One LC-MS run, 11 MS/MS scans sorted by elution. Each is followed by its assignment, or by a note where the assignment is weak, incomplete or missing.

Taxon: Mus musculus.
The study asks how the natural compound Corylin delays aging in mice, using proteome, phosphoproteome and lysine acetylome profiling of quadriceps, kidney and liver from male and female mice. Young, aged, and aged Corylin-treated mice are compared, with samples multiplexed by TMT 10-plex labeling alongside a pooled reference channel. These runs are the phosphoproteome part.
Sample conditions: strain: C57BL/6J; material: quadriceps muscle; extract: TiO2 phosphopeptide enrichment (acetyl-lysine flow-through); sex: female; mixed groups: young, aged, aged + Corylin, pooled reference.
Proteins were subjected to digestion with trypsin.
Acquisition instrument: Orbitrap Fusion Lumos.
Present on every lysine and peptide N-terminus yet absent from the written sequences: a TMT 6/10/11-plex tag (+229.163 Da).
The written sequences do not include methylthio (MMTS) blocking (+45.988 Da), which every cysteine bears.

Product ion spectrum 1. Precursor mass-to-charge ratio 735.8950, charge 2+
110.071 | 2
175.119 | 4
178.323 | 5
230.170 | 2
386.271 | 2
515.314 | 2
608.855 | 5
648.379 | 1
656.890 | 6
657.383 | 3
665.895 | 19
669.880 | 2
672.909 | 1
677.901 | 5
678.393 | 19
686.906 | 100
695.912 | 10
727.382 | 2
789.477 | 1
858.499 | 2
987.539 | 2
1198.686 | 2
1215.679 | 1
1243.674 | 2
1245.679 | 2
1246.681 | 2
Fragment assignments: y1 175.119; y4 789.477; b1 386.271; b2 515.314; y5-H3PO4 858.499; y6-H3PO4 987.539; b6-H3PO4 1198.686; parent-H3PO4++ 686.906; parent-NH3++ 727.382; intact tag 230.170
Candidate sequences: {"RES[+79.9663]QKER": "70%"}

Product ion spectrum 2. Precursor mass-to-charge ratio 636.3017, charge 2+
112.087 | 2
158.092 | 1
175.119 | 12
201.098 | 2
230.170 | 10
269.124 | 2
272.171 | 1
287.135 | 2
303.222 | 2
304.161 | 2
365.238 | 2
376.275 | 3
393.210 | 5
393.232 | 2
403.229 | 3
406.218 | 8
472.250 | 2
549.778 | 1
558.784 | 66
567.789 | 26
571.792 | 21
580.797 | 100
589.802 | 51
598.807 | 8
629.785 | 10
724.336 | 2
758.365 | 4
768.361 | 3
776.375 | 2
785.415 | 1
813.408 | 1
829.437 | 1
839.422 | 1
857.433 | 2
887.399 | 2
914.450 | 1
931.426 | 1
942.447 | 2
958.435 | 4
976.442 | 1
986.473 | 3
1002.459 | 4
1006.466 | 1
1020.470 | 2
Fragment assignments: no ion series assigned
Candidate sequences: no reliable match

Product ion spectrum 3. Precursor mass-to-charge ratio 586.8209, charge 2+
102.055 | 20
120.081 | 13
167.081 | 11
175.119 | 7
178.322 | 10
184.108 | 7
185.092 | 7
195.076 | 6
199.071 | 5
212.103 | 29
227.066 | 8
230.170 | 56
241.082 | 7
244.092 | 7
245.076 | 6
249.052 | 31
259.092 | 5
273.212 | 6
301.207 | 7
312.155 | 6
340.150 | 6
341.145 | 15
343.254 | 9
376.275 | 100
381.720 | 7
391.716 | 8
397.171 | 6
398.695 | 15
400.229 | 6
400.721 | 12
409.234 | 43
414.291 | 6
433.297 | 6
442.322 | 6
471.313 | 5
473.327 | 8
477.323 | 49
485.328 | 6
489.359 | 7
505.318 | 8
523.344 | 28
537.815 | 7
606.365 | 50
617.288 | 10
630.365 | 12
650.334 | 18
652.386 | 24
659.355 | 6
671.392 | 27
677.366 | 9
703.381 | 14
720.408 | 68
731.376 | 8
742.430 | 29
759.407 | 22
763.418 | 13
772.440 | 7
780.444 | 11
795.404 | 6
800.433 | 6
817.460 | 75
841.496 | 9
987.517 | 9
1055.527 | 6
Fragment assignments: no ion series assigned
Candidate sequences: unidentified

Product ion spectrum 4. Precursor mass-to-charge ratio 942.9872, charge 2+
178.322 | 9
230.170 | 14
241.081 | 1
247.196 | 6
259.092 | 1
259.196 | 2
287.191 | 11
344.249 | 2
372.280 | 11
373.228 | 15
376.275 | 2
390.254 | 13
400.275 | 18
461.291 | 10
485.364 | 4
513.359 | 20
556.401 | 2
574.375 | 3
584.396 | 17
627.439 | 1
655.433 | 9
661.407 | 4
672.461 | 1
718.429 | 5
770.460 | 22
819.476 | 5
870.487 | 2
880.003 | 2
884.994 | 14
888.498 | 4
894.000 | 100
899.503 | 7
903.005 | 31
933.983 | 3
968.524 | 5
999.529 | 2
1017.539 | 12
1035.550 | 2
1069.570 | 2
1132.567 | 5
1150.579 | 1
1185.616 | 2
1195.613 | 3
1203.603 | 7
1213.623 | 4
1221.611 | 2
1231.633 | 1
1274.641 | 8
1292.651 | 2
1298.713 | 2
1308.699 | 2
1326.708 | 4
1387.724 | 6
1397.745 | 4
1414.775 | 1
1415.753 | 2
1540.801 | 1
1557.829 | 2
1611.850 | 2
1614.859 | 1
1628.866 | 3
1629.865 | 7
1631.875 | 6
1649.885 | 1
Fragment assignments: no ion series assigned
Candidate sequences: none found

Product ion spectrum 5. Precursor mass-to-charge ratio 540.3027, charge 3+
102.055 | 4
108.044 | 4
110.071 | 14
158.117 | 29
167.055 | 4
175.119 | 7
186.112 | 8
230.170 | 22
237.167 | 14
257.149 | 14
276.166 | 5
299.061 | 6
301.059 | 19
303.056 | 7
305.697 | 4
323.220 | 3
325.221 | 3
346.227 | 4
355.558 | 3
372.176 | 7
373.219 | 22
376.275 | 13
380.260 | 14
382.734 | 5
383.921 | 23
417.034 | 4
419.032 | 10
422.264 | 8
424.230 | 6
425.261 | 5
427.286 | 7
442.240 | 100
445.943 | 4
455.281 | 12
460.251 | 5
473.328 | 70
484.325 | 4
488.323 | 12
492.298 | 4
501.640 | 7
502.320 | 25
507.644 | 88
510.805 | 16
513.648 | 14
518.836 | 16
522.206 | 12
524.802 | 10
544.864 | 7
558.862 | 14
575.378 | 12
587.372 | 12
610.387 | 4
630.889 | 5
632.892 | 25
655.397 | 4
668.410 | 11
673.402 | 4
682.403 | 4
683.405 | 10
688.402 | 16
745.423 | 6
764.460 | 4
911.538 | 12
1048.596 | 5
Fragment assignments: no ion series assigned
Candidate sequences: no confident match

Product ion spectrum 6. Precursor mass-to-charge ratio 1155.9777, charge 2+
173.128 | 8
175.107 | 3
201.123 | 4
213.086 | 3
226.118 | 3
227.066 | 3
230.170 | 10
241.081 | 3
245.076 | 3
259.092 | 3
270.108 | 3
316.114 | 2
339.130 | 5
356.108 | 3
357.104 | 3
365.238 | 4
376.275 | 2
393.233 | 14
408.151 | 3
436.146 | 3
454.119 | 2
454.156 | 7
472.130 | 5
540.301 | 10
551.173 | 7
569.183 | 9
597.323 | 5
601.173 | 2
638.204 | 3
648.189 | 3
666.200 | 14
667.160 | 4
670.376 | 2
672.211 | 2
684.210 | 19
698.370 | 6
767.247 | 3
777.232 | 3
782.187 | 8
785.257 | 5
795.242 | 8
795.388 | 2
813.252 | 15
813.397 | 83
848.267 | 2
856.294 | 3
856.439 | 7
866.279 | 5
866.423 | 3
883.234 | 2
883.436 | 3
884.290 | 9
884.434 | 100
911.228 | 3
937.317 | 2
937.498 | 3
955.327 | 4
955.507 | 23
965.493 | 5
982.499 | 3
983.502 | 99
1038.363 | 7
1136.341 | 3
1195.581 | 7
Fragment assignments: y2 175.107; b1 393.233; b2 540.301; b3 597.323; b4 698.370; b5 813.397; b6 884.434; b7 983.502; b9 1195.581; b5-H2O 795.388; b6-H2O 866.423; b7-H2O 965.493; a1 365.238; a4 670.376; a6 856.439; a7 955.507; int(TV-CO) 173.128; int(TV) 201.123; int(PD) 213.086; int(DE-H2O) 227.066; int(DE) 245.076; int(PDG) 270.108; int(DEA) 316.114; int(PDGS[+79.9663]DD) 667.160; intact tag 230.170
Candidate sequences: {"YFGTDAVPDGS[+79.9663]DDDEAATVG": "75%", "YFGTDAVPDGSDDDEAAT[+79.9663]VG": "15%"}
Localization is not certain.

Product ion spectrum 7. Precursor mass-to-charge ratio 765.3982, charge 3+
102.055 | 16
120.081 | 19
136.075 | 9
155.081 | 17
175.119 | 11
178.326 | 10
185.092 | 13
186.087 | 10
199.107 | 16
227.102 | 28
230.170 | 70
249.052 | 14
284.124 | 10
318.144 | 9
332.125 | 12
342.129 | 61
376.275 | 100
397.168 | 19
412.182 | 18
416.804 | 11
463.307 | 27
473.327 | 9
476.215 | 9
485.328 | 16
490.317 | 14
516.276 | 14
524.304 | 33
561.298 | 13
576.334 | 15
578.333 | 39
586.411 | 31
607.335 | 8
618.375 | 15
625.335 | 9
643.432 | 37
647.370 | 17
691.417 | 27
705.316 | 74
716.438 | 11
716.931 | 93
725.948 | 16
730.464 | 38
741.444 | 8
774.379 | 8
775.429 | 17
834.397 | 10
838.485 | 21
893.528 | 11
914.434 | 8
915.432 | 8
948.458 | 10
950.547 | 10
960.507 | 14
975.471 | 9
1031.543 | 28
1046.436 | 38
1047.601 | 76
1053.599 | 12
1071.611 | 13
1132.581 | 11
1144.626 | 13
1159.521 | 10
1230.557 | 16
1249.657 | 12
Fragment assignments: no ion series assigned
Candidate sequences: unknown

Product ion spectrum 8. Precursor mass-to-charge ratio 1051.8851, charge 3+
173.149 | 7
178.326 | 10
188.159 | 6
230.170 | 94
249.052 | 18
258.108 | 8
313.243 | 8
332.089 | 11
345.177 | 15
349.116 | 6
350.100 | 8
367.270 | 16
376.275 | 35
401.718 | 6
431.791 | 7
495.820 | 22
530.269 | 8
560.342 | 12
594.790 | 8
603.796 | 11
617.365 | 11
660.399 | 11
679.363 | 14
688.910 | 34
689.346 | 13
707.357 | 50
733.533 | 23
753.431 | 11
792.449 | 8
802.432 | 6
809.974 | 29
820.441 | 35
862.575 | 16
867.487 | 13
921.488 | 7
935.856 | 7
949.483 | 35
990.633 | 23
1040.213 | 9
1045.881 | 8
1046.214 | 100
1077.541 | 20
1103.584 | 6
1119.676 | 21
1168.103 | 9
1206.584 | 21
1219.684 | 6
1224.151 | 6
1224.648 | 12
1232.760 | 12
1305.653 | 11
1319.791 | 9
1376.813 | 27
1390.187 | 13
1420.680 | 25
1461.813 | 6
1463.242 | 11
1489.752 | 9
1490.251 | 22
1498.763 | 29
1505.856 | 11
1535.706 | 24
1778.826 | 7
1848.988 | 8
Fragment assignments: no ion series assigned
Candidate sequences: no confident match

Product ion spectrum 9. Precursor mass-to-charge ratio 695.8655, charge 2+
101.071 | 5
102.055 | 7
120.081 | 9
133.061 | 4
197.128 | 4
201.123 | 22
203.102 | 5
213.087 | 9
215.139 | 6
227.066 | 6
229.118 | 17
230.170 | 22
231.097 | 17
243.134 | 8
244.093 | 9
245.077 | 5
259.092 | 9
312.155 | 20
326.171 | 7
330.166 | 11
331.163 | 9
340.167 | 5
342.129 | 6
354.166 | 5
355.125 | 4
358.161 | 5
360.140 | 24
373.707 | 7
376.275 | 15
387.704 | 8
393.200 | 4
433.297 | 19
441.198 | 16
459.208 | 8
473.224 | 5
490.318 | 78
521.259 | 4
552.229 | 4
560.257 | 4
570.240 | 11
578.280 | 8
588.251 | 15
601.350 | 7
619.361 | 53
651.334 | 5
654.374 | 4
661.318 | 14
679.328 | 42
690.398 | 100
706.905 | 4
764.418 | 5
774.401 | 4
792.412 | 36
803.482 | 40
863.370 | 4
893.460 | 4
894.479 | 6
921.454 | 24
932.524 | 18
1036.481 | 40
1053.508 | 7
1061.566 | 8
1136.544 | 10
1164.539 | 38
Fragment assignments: no ion series assigned
Candidate sequences: no reliable match

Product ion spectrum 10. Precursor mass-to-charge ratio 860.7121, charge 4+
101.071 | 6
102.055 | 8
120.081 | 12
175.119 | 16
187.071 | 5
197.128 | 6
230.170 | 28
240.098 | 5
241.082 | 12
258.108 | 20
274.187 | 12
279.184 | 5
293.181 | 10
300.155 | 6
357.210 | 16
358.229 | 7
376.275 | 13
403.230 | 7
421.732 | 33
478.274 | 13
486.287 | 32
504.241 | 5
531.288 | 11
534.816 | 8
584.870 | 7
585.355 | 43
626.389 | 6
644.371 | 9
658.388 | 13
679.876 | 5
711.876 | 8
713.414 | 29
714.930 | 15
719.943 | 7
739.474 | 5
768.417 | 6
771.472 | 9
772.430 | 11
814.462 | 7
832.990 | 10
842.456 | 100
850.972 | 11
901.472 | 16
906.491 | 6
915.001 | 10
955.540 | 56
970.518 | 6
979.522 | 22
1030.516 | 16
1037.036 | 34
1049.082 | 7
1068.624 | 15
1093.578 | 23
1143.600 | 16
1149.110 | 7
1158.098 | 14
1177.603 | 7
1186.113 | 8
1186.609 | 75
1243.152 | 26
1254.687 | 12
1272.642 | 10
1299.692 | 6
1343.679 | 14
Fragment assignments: no ion series assigned
Candidate sequences: no confident match

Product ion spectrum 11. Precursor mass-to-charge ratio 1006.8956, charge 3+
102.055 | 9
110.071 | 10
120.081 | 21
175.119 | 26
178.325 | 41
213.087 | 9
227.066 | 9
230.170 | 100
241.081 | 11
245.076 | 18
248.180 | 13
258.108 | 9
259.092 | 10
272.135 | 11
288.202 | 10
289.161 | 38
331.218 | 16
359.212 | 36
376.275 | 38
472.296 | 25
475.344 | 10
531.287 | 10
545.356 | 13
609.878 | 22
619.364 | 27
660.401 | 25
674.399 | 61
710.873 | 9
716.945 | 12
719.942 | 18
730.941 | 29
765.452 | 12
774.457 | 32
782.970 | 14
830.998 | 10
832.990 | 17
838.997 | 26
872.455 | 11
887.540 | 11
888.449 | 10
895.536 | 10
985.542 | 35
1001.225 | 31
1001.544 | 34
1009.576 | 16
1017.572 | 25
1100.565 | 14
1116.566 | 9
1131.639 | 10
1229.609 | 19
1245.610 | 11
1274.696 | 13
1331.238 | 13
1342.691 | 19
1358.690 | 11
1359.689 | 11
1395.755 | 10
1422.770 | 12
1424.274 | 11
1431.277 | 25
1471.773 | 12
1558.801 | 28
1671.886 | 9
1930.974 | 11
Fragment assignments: y1 175.119; y2 288.202; y12++ 674.399; y13++ 730.941; b1 359.212; b2 472.296; b9 1359.689; b11 1558.801; b12 1671.886; b23++ 1422.770; b8-NH3 1229.609; b9-NH3 1342.691; a1 331.218; parent-NH3+++ 1001.225; Imm-E 102.055; Imm-H 110.071; intact tag 230.170
Candidate sequences: {"ELHLS[+79.9663]SNRLQALSPELLAPVPRLR": "30%", "ELHLSS[+79.9663]NRLQALSPELLAPVPRLR": "15%"}
Localization is not certain.